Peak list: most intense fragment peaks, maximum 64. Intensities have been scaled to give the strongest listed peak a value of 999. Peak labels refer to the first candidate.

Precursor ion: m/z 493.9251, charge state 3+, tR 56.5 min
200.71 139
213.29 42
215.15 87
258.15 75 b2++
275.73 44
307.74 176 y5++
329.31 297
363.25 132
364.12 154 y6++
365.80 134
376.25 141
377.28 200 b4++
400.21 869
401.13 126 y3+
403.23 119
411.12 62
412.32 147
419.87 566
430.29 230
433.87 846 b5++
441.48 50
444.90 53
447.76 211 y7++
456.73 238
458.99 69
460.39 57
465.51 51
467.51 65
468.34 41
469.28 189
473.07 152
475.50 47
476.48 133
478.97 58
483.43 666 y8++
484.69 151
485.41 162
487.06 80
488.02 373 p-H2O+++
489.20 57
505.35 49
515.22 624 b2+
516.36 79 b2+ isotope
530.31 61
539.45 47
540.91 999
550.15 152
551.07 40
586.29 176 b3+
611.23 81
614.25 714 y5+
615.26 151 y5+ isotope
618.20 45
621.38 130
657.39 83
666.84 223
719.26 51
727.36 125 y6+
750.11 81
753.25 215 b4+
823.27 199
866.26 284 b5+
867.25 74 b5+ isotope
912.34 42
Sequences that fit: {"(+229.16)-REAS(+79.97)LRGEPR": "moderate"}
Measured neutral mass: 1478.753 Da

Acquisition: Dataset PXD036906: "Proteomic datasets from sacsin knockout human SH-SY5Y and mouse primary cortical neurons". The sample is from Mus musculus. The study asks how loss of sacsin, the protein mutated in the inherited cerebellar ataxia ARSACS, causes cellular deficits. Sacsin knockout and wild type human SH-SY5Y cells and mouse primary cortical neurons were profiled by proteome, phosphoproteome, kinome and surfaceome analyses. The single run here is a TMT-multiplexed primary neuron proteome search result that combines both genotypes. Enzyme used for proteolysis: trypsin. Acquired with CID fragmentation. Expect fragment mass errors of up to 0.5 m/z.